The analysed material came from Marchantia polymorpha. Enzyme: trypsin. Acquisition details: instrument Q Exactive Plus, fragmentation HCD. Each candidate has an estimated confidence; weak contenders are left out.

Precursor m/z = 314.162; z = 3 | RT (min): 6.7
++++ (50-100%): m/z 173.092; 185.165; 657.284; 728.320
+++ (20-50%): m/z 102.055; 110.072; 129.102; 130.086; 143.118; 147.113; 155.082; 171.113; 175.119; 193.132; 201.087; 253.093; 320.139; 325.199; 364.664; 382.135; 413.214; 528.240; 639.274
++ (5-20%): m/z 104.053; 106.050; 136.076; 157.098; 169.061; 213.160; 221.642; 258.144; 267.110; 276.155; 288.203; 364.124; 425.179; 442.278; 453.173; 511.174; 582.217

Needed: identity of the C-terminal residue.
Lysine (K)

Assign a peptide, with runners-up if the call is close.
LVAEDHEK
Certainty: 99%

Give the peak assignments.
a(2)	185.165
y(6)	728.320
y(5)	657.284
int AE-CO	173.092
y(6)^2	364.664
int VA-CO	143.118
y(3)	413.214
y(4)	528.240
int EDH	382.135
y(1)-H2O	129.102
y(1)	147.113
int DH	253.093
imm E	102.055
imm H	110.072
y(5)-H2O	639.274
y(1)-NH3	130.086
int VA	171.113
int AE	201.087
y(5)-H2O^2	320.139
y(2)	276.155
y(2)-H2O	258.144
int EDHE	511.174
int HE	267.110
int AEDH	453.173
int EDH-H2O	364.124
b(2)	213.160

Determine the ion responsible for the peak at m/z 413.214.
At m/z 413.214 the ion is y(3), which denotes the last 3 residues (HEK), charge 1+.

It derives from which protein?
Uncharacterized protein (AXG93_1420s1150, A0A176VY93), residues 339 to 346 (shared; other genes: 1).

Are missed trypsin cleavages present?
No missed cleavages.

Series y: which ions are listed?
y1, y2, y3, y4, y5 and y6.